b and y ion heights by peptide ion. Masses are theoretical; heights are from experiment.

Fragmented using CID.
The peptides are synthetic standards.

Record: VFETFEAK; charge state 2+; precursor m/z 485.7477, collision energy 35
218.150(0.04) (y2)
247.144(0.34) (b2)
347.193(0.01) (y3)
376.187(0.07) (b3)
436.213(0.05) (y7^2)
477.234(0.25) (b4)
494.261(0.05) (y4)
595.309(0.22) (y5)
724.351(1.00) (y6)
753.345(0.03) (b6)
824.383(0.01) (b7)
871.420(0.13) (y7)

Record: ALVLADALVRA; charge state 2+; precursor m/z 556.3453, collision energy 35
185.128(0.01) (b2)
246.156(0.05) (y2)
284.197(0.04) (b3)
345.224(0.06) (y3)
397.281(0.03) (b4)
458.309(0.03) (y4)
464.285(0.04) (y9^2)
468.318(0.05) (b5)
511.821(1.00) (b10^2)
520.827(0.02) (y10^2)
529.346(0.03) (y5)
583.345(0.02) (b6)
644.373(0.07) (y6)
654.382(0.03) (b7)
715.410(0.08) (y7)
767.466(0.06) (b8)
828.494(0.06) (y8)
866.535(0.08) (b9)
927.562(0.03) (y9)

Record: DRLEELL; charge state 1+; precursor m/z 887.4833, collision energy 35
272.135(0.02) (b2)
385.219(0.02) (b3)
514.262(0.12) (b4)
643.305(0.29) (b5)
756.389(0.18) (b6)
772.456(1.00) (y6)

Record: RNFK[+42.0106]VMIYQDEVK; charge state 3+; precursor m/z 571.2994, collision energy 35
246.181(0.04) (y2)
294.666(0.10) (b4^2)
309.658(0.01) (y5^2)
344.200(0.21) (b5^2)
375.224(0.05) (y3)
391.190(0.21) (y6^2)
409.721(0.38) (b6^2)
418.220(0.01) (b3)
447.732(0.25) (y7^2)
466.263(0.92) (b7^2)
490.251(0.15) (y4)
513.252(0.28) (y8^2)
547.794(0.38) (b8^2)
562.786(0.16) (y9^2)
588.325(0.10) (b4)
611.824(0.09) (b9^2)
618.309(0.26) (y5)
669.337(0.04) (b10^2)
687.394(0.54) (b5)
733.858(0.17) (b11^2)
778.395(0.02) (y12^2)
781.373(1.00) (y6)
783.393(0.55) (b12^2)
818.434(0.48) (b6)
894.457(0.42) (y7)
931.518(0.19) (b7)
1025.497(0.11) (y8)
1094.582(0.01) (b8)
1124.566(0.02) (y9)

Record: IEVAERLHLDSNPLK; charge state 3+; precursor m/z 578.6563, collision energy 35
243.134(0.11) (b2)
342.202(0.02) (b3)
357.250(0.01) (y3)
462.251(0.03) (y8^2)
474.767(0.05) (b8^2)
518.793(0.01) (y9^2)
531.309(0.04) (b9^2)
542.282(0.01) (b5)
558.325(0.08) (y5)
588.822(0.02) (b10^2)
596.844(0.03) (y10^2)
661.365(0.06) (y11^2)
673.352(0.06) (y6)
689.360(0.15) (b12^2)
696.883(0.29) (y12^2)
698.383(0.08) (b6)
737.886(0.06) (b13^2)
746.418(1.00) (y13^2)
786.436(0.07) (y7)
794.428(0.09) (b14^2)
811.467(0.25) (b7)

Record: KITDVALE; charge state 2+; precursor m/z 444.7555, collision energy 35
148.060(0.31) (y1)
229.634(0.02) (b4^2)
242.186(0.04) (b2)
261.145(0.24) (y2)
314.687(0.04) (b6^2)
332.182(0.18) (y3)
343.234(0.05) (b3)
371.229(0.15) (b7^2)
431.250(0.05) (y4)
458.261(0.03) (b4)
546.277(0.05) (y5)
557.329(0.26) (b5)
628.366(0.37) (b6)
647.325(0.05) (y6)
741.451(1.00) (b7)
760.409(0.03) (y7)